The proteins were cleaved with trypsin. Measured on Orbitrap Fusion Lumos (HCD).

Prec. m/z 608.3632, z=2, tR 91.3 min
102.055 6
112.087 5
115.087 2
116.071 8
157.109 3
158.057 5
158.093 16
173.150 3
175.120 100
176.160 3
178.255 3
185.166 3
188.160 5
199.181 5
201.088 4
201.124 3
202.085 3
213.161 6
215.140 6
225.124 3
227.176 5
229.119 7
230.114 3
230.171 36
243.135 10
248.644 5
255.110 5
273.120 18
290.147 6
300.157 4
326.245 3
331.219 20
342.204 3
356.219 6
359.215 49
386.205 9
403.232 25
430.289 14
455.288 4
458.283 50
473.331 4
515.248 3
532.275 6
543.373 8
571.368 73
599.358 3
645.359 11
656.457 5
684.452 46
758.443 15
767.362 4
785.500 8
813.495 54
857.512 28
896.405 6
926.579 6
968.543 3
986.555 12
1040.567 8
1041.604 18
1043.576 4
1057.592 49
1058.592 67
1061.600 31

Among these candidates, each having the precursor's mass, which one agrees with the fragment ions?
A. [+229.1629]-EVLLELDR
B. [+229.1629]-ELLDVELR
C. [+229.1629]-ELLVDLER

Chosen: A ([+229.1629]-EVLLELDR). Ion matches (b and y): 14 for A, 4 for B and 6 for C.

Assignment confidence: very high
Interpreted peaks:
| m/z | ion |
|---|---|
| 175.120 | y1 |
| 290.147 | y2 |
| 403.232 | y3 |
| 532.275 | y4 |
| 645.359 | y5 |
| 758.443 | y6 |
| 857.512 | y7 |
| 359.215 | b1 |
| 458.283 | b2 |
| 571.368 | b3 |
| 684.452 | b4 |
| 813.495 | b5 |
| 926.579 | b6 |
| 1041.604 | b7 |
| 157.109 | y1-H2O |
| 158.093 | y1-NH3 |
| 273.120 | y2-NH3 |
| 386.205 | y3-NH3 |
| 515.248 | y4-NH3 |
| 331.219 | a1 |
| 430.289 | a2 |
| 543.373 | a3 |
| 656.457 | a4 |
| 785.500 | a5 |
| 599.358 | parent-H2O^2+ |
| 185.166 | int. VL-CO |
| 199.181 | int. LL-CO |
| 201.124 | int. LD-CO |
| 213.161 | int. VL |
| 215.140 | int. LE-CO |
| 225.124 | int. LE-H2O |
| 227.176 | int. LL |
| 229.119 | int. LD |
| 243.135 | int. LE |
| 326.245 | int. VLL |
| 356.219 | int. LLE |
| 455.288 | int. VLLE |
| 102.055 | imm E |
| 112.087 | imm R-NH3 |
| 230.171 | intact tag |